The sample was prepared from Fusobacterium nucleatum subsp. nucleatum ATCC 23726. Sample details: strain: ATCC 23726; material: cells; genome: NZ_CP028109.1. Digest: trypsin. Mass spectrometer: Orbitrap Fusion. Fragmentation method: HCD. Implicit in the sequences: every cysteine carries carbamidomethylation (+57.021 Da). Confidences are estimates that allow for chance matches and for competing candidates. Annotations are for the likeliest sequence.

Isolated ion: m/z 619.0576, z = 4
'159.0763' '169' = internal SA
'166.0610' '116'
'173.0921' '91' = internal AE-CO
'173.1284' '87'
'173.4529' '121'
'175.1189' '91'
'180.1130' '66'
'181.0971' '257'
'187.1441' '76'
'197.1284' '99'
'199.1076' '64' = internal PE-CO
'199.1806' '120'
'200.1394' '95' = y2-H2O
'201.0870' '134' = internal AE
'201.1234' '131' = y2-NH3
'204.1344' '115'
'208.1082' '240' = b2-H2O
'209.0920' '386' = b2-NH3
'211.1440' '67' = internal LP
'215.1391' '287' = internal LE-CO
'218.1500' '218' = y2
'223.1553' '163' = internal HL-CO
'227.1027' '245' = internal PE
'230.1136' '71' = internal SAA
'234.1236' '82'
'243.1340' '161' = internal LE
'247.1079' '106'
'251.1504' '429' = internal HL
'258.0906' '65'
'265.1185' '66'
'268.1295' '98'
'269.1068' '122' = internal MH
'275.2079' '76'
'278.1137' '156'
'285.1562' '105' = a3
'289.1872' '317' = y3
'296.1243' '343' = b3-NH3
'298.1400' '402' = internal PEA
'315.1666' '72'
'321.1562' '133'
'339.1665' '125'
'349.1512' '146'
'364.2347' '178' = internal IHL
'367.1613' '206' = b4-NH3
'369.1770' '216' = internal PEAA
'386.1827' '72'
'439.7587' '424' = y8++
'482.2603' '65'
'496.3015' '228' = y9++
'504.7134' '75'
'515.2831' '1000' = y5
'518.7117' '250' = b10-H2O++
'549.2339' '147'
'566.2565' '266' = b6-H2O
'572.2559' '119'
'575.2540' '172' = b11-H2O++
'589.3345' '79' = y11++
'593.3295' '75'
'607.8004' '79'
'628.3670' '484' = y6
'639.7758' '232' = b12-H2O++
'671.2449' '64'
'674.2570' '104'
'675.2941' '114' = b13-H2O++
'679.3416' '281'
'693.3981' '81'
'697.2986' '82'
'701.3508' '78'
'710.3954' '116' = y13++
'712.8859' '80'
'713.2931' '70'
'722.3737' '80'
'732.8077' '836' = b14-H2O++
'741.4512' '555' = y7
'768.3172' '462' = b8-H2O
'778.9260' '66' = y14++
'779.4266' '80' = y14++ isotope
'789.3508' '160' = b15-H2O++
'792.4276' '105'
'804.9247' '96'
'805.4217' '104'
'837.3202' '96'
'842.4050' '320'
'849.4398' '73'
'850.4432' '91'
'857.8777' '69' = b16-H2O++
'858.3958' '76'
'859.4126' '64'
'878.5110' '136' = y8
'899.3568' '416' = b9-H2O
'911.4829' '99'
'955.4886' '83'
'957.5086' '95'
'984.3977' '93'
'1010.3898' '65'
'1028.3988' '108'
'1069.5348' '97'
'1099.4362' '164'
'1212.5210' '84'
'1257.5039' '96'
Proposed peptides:
* QPSAAESDMHLEADIHLLPEAAK (0.90)
PTMs: none
Molecular formula: C106H169N29O37S
Theoretical neutral mass: 2472.1955 Da
Matched intensity: 65%
Bonds covered: 10 of 22
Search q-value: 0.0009
Source protein: 34 kDa membrane antigen (HMPREF0397_0432, D5RB47)
Neutral mass: 2472.201 Da